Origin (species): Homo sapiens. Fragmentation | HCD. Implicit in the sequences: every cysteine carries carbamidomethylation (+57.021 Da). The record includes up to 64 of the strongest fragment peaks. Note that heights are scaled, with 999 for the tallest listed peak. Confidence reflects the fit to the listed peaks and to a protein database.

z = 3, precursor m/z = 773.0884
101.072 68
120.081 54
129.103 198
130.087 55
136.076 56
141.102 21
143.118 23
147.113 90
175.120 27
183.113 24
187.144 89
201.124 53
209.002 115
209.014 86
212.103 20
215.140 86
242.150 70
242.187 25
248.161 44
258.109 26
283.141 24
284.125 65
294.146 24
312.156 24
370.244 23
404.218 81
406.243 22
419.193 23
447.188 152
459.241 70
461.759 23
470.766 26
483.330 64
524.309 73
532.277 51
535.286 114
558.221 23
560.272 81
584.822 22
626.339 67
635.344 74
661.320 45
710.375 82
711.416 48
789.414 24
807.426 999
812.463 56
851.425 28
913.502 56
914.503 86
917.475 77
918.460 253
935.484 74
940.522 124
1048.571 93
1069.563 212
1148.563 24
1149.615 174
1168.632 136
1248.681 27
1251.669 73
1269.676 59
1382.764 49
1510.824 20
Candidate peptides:
#1 KLGALGGNTQEVTLQPGEYITK (99%)
Modified residues: none | Elemental formula: C102H169N27O34 | Residues the ladder does not order: K1-L2, G3-A4, G6-N8, G17-E18, Y19-I20
Fragment annotation:
| m/z | ion |
|---|---|
| 807.426 | y7 |
| 918.460 | y8-NH3 |
| 1069.563 | b11 |
| 129.103 | y1-H2O |
| 1149.615 | y10 |
| 447.188 | int PGEY |
| 1168.632 | b12 |
| 940.522 | b10 |
| 535.286 | b11++ |
| 1048.571 | y9 |
| 147.113 | y1 |
| 187.144 | int TL-CO |
| 215.140 | int TL |
| 710.375 | y6 |
| 404.218 | y7++ |
| 560.272 | int PGEYI |
| 917.475 | y8-H2O |
| 635.344 | b13++ |
| 935.484 | y8 |
| 524.309 | y4 |
| 1251.669 | b13-H2O |
| 242.150 | int LQ |
| 459.241 | y8-H2O++ |
| 101.072 | imm. Q |
| 626.339 | b13-H2O++ |
| 284.125 | int PGE |
| 483.330 | b5 |
| 1269.676 | b13 |
| 136.076 | imm. Y |
| 812.463 | b9 |
| 130.087 | y1-NH3 |
| 201.124 | int VT |
| 1382.764 | b14 |
| 711.416 | b8 |
| 661.320 | int PGEYIT |
| 248.161 | y2 |
| 1248.681 | y11 |
| 470.766 | b10++ |
| 258.109 | int QE |
| 242.187 | b2 |
| 283.141 | int QPG |
| 789.414 | y7-H2O |
| 183.113 | int VT-H2O |
| 461.759 | b10-H2O++ |
| 370.244 | b4 |
| 584.822 | b12++ |
| 141.102 | b3-H2O++ |
| 1510.824 | b15 |